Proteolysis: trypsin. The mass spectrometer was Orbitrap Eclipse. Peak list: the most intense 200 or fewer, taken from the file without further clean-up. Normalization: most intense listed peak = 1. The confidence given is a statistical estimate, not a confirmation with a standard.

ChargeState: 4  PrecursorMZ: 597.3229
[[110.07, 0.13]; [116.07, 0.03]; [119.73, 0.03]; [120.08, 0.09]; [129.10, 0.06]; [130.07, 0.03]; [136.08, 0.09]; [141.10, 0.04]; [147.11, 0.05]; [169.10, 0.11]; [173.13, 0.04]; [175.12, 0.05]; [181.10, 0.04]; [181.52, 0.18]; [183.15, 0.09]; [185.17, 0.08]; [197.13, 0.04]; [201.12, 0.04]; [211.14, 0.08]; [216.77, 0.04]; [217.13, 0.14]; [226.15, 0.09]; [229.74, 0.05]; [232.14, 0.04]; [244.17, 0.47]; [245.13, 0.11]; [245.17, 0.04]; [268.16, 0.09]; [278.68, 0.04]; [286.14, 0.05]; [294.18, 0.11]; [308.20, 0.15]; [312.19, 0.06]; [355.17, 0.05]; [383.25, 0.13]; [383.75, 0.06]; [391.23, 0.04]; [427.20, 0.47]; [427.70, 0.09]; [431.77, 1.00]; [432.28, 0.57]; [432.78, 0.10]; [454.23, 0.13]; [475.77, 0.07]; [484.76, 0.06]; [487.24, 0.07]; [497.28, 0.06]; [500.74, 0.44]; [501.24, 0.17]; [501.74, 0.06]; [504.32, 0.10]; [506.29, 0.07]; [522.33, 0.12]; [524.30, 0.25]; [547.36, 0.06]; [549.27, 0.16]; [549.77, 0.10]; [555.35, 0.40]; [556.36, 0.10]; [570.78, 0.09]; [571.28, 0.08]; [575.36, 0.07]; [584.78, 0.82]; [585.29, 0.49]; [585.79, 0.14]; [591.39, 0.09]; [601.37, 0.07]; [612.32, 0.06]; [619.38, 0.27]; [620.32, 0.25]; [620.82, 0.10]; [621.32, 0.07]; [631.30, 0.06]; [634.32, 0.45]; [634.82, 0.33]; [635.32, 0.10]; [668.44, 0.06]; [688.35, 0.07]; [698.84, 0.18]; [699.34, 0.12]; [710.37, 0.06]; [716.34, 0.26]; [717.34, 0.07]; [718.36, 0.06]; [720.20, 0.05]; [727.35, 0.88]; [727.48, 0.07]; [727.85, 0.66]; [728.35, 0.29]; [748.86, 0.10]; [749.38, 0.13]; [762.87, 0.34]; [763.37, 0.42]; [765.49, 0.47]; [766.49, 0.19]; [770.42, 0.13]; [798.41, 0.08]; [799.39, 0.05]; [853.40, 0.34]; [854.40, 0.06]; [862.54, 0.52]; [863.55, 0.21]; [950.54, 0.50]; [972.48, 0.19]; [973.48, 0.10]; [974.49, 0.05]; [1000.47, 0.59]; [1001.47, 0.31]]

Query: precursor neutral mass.
That works out to 2385.262 Da: (m/z − 1.00728) × 4.

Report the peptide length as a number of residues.
Length: 22 residues.

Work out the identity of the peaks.
147.11  y1
244.17  y2
555.35  y5
668.44  y6
765.49  y7
383.25  y7²⁺
862.54  y8
431.77  y8²⁺
716.34  b6
853.40  b7
427.20  b7²⁺
1000.47  b8
500.74  b8²⁺
549.27  b9²⁺
584.78  b10²⁺
634.32  b11²⁺
698.84  b12²⁺
727.35  b13²⁺
762.87  b14²⁺
129.10  y1-H2O
226.15  y2-H2O
688.35  a6
972.48  a8
141.10  PA-CO internal
169.10  PA internal
183.15  PL-CO internal
211.14  PL internal
217.13  FP-CO internal
245.13  FP internal
286.14  VEG internal
294.18  LPT-H2O internal
308.20  PPL internal
312.19  LPT internal
355.17  EGAP internal
454.23  PAVEG internal
522.33  PLPTI internal
619.38  PPLPTI internal
110.07  imm H
120.08  imm F
245.17  y2 iso1
383.75  y7²⁺ iso1
427.70  b7²⁺ iso1
432.28  y8²⁺ iso1
432.78  y8²⁺ iso2
501.24  b8²⁺ iso1
501.74  b8²⁺ iso2
549.77  b9²⁺ iso1
556.36  y5 iso1
585.29  b10²⁺ iso1
585.79  b10²⁺ iso2
634.82  b11²⁺ iso1
699.34  b12²⁺ iso1
717.34  b6 iso1
727.85  b13²⁺ iso1
728.35  b13²⁺ iso2
763.37  b14²⁺ iso1
766.49  y7 iso1
854.40  b7 iso1
863.55  y8 iso1
973.48  a8 iso1
974.49  a8 iso2
1001.47  b8 iso1

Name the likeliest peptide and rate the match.
1) REAEMVHFPAVEGAPPLPTIPK, very high

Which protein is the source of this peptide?
Alveolin domain containing intermediate filament IMC1 (ALV1, A0A125YFV7), residues 294 to 315.

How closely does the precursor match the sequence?
Calculation gives m/z 597.3201, hence an error of +4.6 ppm.

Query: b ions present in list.
b6, b7, b8, b9, b10, b11, b12, b13 and b14.